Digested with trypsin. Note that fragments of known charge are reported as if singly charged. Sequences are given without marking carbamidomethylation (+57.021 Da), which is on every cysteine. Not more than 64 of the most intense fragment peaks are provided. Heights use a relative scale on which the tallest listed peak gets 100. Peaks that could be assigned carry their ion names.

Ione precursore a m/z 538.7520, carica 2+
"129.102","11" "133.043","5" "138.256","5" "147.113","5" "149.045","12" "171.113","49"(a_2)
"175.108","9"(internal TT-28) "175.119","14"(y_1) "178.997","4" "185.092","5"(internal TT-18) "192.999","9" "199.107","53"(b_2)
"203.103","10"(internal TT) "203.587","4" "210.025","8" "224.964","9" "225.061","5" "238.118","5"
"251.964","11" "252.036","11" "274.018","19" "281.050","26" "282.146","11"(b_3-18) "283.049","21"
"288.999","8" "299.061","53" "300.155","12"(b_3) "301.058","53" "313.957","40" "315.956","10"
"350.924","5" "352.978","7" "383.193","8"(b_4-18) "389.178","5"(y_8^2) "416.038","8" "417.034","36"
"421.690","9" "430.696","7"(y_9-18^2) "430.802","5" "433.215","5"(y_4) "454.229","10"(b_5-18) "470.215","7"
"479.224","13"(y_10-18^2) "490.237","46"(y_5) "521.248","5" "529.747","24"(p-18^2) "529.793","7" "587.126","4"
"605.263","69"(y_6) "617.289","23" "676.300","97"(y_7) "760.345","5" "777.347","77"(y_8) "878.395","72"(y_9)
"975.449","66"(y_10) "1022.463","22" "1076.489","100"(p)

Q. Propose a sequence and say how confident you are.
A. {"TPTTAN(+0.98)GNSGR": "confident, 99%"}

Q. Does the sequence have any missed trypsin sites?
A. Zero missed sites.

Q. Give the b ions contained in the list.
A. b2 and b3.